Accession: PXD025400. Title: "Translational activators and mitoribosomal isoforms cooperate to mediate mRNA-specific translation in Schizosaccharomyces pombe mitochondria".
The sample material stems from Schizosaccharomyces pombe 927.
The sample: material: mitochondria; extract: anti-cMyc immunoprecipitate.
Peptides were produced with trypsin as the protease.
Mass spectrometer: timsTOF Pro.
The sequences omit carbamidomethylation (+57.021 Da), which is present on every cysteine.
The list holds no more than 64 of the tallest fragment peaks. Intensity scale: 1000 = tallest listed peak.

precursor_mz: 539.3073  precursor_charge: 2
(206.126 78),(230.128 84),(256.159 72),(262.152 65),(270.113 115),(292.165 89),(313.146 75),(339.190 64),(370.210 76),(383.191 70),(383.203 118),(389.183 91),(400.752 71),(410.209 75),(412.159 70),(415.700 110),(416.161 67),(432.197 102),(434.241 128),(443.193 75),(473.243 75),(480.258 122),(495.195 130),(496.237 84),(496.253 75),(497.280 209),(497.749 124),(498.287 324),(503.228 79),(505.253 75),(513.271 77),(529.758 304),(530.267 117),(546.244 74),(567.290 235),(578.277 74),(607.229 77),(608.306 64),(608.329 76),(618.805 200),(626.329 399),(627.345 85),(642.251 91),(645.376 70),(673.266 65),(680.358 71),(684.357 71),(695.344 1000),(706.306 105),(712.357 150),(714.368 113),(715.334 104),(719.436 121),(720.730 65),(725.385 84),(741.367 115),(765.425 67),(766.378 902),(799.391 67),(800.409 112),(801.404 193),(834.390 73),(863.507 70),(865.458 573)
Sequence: VIVAGASAYAR
Estimated confidence: 99%
Other candidates: none found
Calculated mass: 1076.5978 Da
Mass error: +2.0 ppm
Cleavages seen: 5 of 10
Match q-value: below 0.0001
From protein: Serine hydroxymethyltransferase, mitochondrial (shm2, Q10104)
Residues: 205-215
Protein's organism: Schizosaccharomyces pombe
Peaks accounted for:
(206.126 78) [?],(230.128 84) [?],(256.159 72) [?],(262.152 65) [?],(270.113 115) [?],(292.165 89) [?],(313.146 75) [?],(339.190 64) [?],(370.210 76) [?],(383.191 70) [?],(383.203 118) [?],(389.183 91) [?],(400.752 71) [?],(410.209 75) [?],(412.159 70) [?],(415.700 110) [?],(416.161 67) [?],(432.197 102) [?],(434.241 128) [?],(443.193 75) [?],(473.243 75) [?],(480.258 122) [y4],(495.195 130) [?],(496.237 84) [?],(496.253 75) [?],(497.280 209) [?],(497.749 124) [?],(498.287 324) [?],(503.228 79) [?],(505.253 75) [?],(513.271 77) [?],(529.758 304) [?],(530.267 117) [?],(546.244 74) [?],(567.290 235) [y5],(578.277 74) [?],(607.229 77) [?],(608.306 64) [?],(608.329 76) [?],(618.805 200) [?],(626.329 399) [?],(627.345 85) [?],(642.251 91) [?],(645.376 70) [?],(673.266 65) [?],(680.358 71) [?],(684.357 71) [?],(695.344 1000) [y7],(706.306 105) [?],(712.357 150) [?],(714.368 113) [?],(715.334 104) [?],(719.436 121) [?],(720.730 65) [?],(725.385 84) [?],(741.367 115) [?],(765.425 67) [?],(766.378 902) [y8],(799.391 67) [?],(800.409 112) [?],(801.404 193) [?],(834.390 73) [?],(863.507 70) [?],(865.458 573) [y9]